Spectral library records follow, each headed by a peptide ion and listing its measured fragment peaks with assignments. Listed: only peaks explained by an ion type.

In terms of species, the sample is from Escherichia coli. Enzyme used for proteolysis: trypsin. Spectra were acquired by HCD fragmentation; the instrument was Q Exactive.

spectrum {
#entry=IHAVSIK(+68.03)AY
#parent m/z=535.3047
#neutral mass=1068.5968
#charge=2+
110.0716 40 [imm(H)];
136.0759 100 [imm(Y)];
182.0813 100 [y1];
251.1502 38 [b2];
253.1180 34 [y2];
322.1872 47 [b3];
421.2551 44 [b4];
490.2771 27 [b5-18];
508.2885 31 [b5];
603.3621 41 [b6-18];
621.3734 42 [b6];
817.4930 20 [b7]
}
Confidence: 0.90

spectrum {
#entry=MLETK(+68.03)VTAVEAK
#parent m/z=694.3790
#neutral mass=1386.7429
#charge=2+
102.0551 7 [imm(E)];
104.0532 24 [imm(M)];
129.1023 23 [y1-18];
130.0863 12 [y1-17];
147.1129 18 [y1];
217.1369 100 [a2];
218.1519 19 [y2];
245.1319 36 [b2];
268.2024 8 [K(+68.03)V-28 internal];
296.1965 9 [K(+68.03)V internal];
298.1757 11 [TK(+68.03) internal];
329.1820 13 [y3-18];
347.1930 14 [y3];
374.1732 10 [b3];
397.2448 7 [TK(+68.03)V internal];
446.2622 12 [y4];
517.2977 13 [y5];
618.3463 40 [y6];
717.4145 31 [y7];
913.5359 15 [y8];
1014.5844 20 [y9];
1143.6259 19 [y10]
}
Confidence: 0.90

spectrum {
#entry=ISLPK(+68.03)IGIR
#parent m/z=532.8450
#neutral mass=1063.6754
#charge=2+
173.1285 23 [a2];
175.1190 35 [y1];
183.1130 13 [b2-18];
201.1234 23 [b2];
296.1969 11 [b3-18];
345.2236 11 [y3];
376.2448 62 [y6^2+];
458.3088 17 [y4];
654.4315 12 [y5];
751.4826 100 [y6];
864.5684 15 [y7];
951.5974 24 [y8]
}
Confidence: 0.90

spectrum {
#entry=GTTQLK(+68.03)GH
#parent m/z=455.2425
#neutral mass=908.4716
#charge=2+
101.0714 16 [imm(Q)];
110.0717 100 [imm(H)];
131.0817 23 [a2];
141.0663 17 [b2-18];
156.0770 84 [y1];
159.0765 22 [b2];
213.0987 81 [y2];
242.1140 15 [b3-18];
409.2199 66 [y3];
522.3043 57 [y4];
633.3380 32 [y5-17];
751.4150 18 [y6]
}
Confidence: 0.90